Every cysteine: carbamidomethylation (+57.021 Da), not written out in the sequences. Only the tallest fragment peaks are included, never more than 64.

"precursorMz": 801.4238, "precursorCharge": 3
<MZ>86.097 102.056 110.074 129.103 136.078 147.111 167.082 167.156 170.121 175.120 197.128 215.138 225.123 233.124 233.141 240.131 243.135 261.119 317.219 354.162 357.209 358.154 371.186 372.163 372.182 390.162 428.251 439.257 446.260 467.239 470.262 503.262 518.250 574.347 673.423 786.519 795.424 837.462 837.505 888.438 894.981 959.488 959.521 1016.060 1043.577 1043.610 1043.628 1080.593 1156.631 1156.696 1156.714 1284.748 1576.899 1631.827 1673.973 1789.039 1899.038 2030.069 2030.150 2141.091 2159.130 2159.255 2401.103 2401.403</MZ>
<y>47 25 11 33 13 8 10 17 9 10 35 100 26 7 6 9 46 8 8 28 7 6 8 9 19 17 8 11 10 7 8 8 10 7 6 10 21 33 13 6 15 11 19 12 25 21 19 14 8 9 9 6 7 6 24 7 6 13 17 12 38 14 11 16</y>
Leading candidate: EIELEDPYEKIGAELVKEVAK [99%]
Elemental formula: C108H176N24O37
Monoisotopic mass: 2401.2628 Da
Precursor mass error: -5.5 ppm
Explained intensity: 56%
Cleavages seen: 14 of 20
Protein: Chaperonin GroEL (groL, A0A423V5M7)
Position in protein: 58-78
Observed mass: 2401.250 Da
Order not shown by the fragments: E1-I2, Y8-K10, G12-E14, V19-A20
Matched peaks: immonium L/I at 86.097, a1 at 102.056, y1-H2O at 129.103, immonium Y at 136.078, y1 at 147.111, a2 at 215.138, b2-H2O at 225.123, b2 at 243.135, y3 at 317.219, b3-H2O at 354.162, b3 at 372.182, y4-H2O at 428.251, y4 at 446.260, y5 at 574.347, y6 at 673.423, y7 at 786.519, parent-H2O 3+ at 795.424, y15 2+ at 837.462, y16 2+ at 894.981, y17 2+ at 959.521, y18 2+ at 1016.060, y10 at 1043.610, y19 2+ at 1080.593, y11 at 1156.696, y14 at 1576.899, y15 at 1673.973

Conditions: This one is from Streptomyces globisporus. Sample details: material: mycelium; setting: rhizosphere isolate of wild medicinal plants; medium: ISP-4 broth; time: 3 days growth; extract: intracellular proteins, tryptic digest. The proteins were cleaved with trypsin. The instrument was TripleTOF 5600.